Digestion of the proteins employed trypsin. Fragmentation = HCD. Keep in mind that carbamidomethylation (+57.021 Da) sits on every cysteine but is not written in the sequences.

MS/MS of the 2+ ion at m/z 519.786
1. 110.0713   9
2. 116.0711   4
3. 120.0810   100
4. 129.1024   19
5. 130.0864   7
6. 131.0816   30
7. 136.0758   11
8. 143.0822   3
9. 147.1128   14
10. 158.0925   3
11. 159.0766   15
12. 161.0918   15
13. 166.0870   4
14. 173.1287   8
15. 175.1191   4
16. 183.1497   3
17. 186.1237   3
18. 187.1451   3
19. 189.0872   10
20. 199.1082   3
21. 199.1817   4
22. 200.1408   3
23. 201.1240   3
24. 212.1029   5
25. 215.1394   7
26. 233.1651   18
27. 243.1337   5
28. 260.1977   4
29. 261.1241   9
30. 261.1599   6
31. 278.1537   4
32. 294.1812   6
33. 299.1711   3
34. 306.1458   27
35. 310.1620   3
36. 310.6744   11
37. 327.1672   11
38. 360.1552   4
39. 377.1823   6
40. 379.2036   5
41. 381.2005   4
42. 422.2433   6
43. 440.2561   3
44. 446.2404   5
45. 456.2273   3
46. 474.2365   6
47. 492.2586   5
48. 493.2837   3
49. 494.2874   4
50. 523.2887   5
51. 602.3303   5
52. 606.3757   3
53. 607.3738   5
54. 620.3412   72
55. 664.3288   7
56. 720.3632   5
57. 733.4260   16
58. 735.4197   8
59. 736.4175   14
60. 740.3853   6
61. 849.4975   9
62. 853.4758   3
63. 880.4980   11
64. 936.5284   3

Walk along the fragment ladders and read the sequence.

Precursor m/z 519.786, charge 2+, neutral mass 1037.557 Da.

The y series goes from the C-terminus, and its starting value is water plus a proton (19.018):
y1 147.1128: +128.0950 = K
y2 294.1812: +147.0684 = F
y? 422.2433: +128.0621 = maybe Q, or A + G; order not shown
y? 523.2887: +101.0454 = T
y? 620.3412: +97.0525 = P
y? 733.4260: +113.0848 = L/I
y? 880.4980: +147.0720 = F
Between the last y ion and the whole peptide (MH+): 158.07 = maybe A + S, or G + T; order not shown

Reading from the N-terminal end, the b series starts at a proton (1.007):
b2 159.0766: +158.0693 = maybe A + S, or G + T; order not shown
b3 306.1458: +147.0692 = F

Combined: <gap 158.0693>FLPT<gap 128.0621>FK. These steps give only the mass of each gap. Any L could be I.

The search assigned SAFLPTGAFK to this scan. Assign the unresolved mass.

Gap 158.0693 -> SA (158.069)
Gap 128.0621 -> GA (128.059)
Its calculated mass is 1037.555 Da, and the precursor gives 1037.557.

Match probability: 0.99
Fragment ions:
m/z 120.0810: imm(F)
m/z 620.3412: y6
m/z 131.0816: a2
m/z 306.1458: b3
m/z 129.1024: y1-H2O
m/z 233.1651: internal-FL-CO
m/z 733.4260: y7
m/z 159.0766: b2
m/z 147.1128: y1
m/z 310.6744: y6++
m/z 327.1672: internal-PTGA
m/z 880.4980: y8
m/z 130.0864: y1-NH3
m/z 294.1812: y2
m/z 377.1823: internal-TGAF
m/z 422.2433: y4
m/z 261.1599: internal-FL
m/z 474.2365: internal-PTGAF
m/z 523.2887: y5
m/z 602.3303: y6-H2O
m/z 278.1537: a3
m/z 199.1082: internal-PT